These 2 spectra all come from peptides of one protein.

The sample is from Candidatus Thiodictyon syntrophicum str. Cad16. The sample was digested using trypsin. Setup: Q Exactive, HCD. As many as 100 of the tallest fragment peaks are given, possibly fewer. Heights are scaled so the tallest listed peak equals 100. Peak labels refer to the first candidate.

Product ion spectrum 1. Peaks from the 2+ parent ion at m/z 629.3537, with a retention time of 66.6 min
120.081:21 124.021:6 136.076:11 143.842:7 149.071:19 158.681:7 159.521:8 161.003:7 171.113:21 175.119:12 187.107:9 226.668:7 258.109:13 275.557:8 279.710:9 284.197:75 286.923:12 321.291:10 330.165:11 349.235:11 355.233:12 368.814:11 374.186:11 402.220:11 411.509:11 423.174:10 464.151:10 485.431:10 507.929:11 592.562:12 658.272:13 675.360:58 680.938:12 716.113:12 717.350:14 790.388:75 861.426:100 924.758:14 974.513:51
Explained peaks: 175.119 y1 +R | 675.360 y6 | 790.388 y7 +D | 861.426 y8 +A | 974.513 y9 +L | 171.113 b2 +LG | 284.197 b3 +L | 258.109 int(ADA) | 355.233 int(GLLA)
ID: LGLLADAAMVQR
Chance of being right: 99%
Alternatives: n/a

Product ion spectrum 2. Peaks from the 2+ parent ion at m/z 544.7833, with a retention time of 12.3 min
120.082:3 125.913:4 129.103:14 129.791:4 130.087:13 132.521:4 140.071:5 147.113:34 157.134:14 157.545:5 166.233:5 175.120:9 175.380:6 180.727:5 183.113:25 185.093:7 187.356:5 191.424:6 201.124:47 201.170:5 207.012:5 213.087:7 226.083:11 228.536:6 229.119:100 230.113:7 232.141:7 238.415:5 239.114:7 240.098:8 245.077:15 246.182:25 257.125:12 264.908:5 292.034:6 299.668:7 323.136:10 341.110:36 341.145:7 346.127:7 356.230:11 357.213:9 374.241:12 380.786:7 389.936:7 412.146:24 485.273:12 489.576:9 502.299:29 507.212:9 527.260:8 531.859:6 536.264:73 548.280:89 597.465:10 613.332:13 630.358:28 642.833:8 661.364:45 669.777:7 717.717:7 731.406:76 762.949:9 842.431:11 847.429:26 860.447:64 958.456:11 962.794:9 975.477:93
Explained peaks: 147.113 y1 +K | 246.182 y2 +V | 374.241 y3 +Q | 502.299 y4 +Q | 630.358 y5 +Q | 731.406 y6 +T | 860.447 y7 +E | 975.477 y8 +D | 229.119 b2 +LD | 129.103 y1-18 | 130.087 y1-17 | 356.230 y3-18 | 357.213 y3-17 | 485.273 y4-17 | 613.332 y5-17 | 842.431 y7-18 | 958.456 y8-17 | 201.124 a2 | 230.113 int(TQ) | 245.077 int(DE) | 257.125 int(QQ) | 346.127 int(DET)
ID: LDETQQQVK
Chance of being right: 99%
Alternatives: n/a

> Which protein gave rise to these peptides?
Uncharacterized protein (THSYN_22180, A0A2K8UCR7).

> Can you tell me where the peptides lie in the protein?
LGLLADAAMVQR (55-66), LDETQQQVK (67-75).

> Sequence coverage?
They cover 21 of 495 residues (4%).